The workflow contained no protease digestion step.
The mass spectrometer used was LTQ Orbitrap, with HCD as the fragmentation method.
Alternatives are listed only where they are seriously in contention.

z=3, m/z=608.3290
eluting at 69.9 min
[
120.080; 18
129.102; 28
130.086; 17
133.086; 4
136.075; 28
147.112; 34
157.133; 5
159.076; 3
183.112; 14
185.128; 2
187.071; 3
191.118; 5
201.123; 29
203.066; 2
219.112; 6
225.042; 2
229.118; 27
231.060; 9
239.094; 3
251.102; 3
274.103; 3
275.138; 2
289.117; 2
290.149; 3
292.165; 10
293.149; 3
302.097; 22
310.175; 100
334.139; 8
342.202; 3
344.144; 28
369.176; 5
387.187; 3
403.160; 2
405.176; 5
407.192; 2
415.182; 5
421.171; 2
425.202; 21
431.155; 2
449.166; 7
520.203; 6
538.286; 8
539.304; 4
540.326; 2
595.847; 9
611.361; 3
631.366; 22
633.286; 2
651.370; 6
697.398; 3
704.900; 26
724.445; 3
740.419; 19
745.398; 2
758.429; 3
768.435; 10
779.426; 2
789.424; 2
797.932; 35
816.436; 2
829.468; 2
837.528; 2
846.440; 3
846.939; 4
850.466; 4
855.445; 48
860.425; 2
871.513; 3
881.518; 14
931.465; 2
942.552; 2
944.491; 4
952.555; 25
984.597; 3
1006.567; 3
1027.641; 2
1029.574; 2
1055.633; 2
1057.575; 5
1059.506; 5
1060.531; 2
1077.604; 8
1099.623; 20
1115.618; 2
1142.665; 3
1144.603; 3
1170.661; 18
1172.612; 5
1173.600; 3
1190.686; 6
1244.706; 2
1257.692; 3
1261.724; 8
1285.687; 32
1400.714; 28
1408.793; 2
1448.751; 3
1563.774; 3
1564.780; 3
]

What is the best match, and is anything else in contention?
IDDAFALARAQLLDYK 99%

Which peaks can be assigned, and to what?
[(120.080, "F immonium"), (129.102, "y1-H2O"), (130.086, "y1-NH3"), (136.075, "Y immonium"), (147.112, "y1"), (157.133, "AL-CO internal"), (159.076, "DA-CO internal"), (185.128, "AL internal"), (187.071, "DA internal"), (191.118, "AF-CO internal"), (201.123, "a2"), (203.066, "DD-CO internal"), (219.112, "AF internal"), (229.118, "b2"), (231.060, "DD internal"), (290.149, "AFA internal"), (292.165, "y2-H2O"), (293.149, "y2-NH3"), (302.097, "DDA internal"), (310.175, "y2"), (334.139, "DAF internal"), (342.202, "LLD internal"), (344.144, "b3"), (387.187, "a4"), (405.176, "DAFA internal"), (407.192, "y3-H2O"), (415.182, "b4"), (425.202, "y3"), (449.166, "DDAF internal"), (538.286, "y4"), (539.304, "y9++"), (595.847, "y10++"), (631.366, "y11++"), (633.286, "b6"), (651.370, "y5"), (704.900, "y12++"), (740.419, "y13++"), (779.426, "y6"), (789.424, "y14-NH3++"), (797.932, "y14++"), (846.440, "y15-H2O++"), (846.939, "y15-NH3++"), (850.466, "y7"), (855.445, "y15++"), (1006.567, "y8"), (1077.604, "y9"), (1144.603, "a11"), (1172.612, "b11"), (1190.686, "y10"), (1244.706, "y11-NH3"), (1257.692, "a12"), (1261.724, "y11"), (1285.687, "b12"), (1408.793, "y12")]

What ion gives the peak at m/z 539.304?
That's y9++ at m/z 539.304, in other words the last 9 residues (ARAQLLDYK), charge 2+.

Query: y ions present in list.
y1, y2, y3, y4, y5, y6, y7, y8, y9, y10, y11, y12, y13, y14 and y15.

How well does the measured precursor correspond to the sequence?
Theory gives m/z 608.3281; the error is then +1.5 ppm.

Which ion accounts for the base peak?
m/z 310.175 corresponds to y2, i.e. the last 2 residues (YK), charge 1+.